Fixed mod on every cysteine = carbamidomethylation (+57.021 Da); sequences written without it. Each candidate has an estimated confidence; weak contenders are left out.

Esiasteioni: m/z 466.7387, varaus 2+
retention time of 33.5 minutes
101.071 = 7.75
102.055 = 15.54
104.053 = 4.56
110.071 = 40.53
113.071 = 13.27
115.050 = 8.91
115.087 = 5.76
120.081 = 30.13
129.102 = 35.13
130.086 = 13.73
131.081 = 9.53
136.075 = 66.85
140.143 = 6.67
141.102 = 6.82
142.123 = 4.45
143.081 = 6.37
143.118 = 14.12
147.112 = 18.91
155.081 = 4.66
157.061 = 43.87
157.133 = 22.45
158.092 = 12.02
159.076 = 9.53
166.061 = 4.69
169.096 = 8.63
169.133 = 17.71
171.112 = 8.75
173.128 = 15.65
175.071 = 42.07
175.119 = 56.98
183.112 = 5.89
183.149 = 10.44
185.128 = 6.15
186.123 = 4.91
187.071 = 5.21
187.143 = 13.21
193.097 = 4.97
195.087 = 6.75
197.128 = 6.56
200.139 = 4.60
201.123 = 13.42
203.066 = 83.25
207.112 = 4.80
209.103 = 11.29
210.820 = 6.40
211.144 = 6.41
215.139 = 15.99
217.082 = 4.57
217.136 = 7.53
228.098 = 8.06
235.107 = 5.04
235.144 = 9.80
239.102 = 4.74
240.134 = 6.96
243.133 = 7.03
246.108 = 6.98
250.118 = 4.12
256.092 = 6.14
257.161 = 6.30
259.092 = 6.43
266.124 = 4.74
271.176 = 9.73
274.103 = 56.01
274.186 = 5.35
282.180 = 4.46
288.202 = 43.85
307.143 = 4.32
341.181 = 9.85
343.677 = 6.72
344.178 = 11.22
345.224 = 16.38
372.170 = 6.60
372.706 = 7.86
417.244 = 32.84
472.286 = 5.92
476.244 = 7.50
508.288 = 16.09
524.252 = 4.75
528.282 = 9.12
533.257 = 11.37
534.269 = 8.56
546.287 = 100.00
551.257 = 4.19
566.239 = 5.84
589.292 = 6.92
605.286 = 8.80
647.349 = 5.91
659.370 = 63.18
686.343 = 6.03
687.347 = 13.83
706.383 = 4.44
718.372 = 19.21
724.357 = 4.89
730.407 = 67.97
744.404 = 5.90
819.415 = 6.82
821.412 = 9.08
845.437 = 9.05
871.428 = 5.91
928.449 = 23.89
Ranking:
- SDALEELR (prob. 99%)
PTMs: none | Molecular formula: C38H65N11O16 | Theoretical neutral mass: 931.4611 Da | Share of listed intensity explained: 41% | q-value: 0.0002 | Neutral mass: 931.463 Da
Peak annotations:
immonium E: 102.055
y1-NH3: 158.092
a2: 175.071
y1: 175.119
b2: 203.066
a3: 246.108
b3-H2O: 256.092
y2-NH3: 271.176
b3: 274.103
y2: 288.202
y3: 417.244
y4-H2O: 528.282
y4: 546.287
y5: 659.370
y6: 730.407
y7: 845.437

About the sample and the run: The specimen is from Actinia fragacea. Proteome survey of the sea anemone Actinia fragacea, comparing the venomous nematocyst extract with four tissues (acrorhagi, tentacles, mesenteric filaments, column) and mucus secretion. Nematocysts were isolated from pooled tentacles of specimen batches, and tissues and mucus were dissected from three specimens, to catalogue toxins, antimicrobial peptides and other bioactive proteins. Conditions of this sample: material: nematocysts; extract: SDT buffer protein extract, trypsin digest. Proteins were cut into peptides with trypsin. The mass spectrometer was Q Exactive HF.